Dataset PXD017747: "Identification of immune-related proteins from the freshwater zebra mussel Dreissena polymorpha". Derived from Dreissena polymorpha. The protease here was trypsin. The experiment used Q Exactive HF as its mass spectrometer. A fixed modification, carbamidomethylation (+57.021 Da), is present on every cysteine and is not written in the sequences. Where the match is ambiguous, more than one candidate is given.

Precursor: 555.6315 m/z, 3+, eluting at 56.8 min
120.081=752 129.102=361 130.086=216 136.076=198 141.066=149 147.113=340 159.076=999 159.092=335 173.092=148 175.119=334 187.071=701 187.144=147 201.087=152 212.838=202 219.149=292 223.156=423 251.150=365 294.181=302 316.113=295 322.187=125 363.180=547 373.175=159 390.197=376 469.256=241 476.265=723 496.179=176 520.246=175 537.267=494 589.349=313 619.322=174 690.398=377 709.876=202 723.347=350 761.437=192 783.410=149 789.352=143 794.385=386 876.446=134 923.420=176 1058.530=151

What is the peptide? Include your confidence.
VFTRDPSTATLLGMR [0.99]

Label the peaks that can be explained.
120.081  imm(F)
175.119  y1
219.149  a2
363.180  y3
476.265  y4
589.349  y5
619.322  b5
690.398  y6
709.876  y13^2
761.437  y7
783.410  y14^2
1058.530  b10-H2O
Likely interfering peptide: HLAFPFYHDQDFK (3+), giving y1 147.113, b2 251.150, y2 294.181, b3 322.187, b4 469.256, y4 537.267, y6 789.352, b7 876.446